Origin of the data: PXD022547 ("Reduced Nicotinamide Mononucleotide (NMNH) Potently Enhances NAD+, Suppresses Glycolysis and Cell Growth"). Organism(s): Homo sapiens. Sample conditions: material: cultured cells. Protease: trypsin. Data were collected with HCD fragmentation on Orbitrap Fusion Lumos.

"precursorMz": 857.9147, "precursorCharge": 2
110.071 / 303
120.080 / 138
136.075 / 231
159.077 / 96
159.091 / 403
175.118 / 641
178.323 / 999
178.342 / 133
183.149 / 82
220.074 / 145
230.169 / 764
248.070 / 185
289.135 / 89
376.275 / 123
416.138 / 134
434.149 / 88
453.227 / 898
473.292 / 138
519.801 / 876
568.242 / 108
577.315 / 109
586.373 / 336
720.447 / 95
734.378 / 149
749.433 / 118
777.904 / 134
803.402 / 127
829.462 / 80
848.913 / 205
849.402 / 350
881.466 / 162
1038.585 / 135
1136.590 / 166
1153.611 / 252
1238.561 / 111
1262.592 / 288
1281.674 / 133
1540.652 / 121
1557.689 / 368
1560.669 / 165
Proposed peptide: C[Carbamidomethyl]SWQDLK[TMT6plex]DFMR
Assignment confidence: 99%
Close rivals: none in contention
Precursor mass error: -1.2 ppm
Explained intensity: 66%
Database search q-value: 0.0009
Source protein: Serine/arginine-rich splicing factor 6 (SRSF6, Q13247)
Neutral mass: 1713.815 Da
Labelled peaks: 120.080 imm F, 159.091 imm W, 175.118 y1+, 220.074 a2+, 230.169 whole tag, 248.070 b2+, 289.135 y2-NH3+, 416.138 b3-H2O+, 434.149 b3+, 453.227 y3+, 473.292 internal K[TMT6plex]D, 519.801 y6++, 577.315 y7++, 586.373 internal DLK[TMT6plex], 734.378 y9++, 777.904 y10++, 848.913 precursor-H2O++, 849.402 precursor-NH3++, 1038.585 y6+, 1136.590 y7-NH3+, 1153.611 y7+, 1262.592 b8+, 1281.674 y8+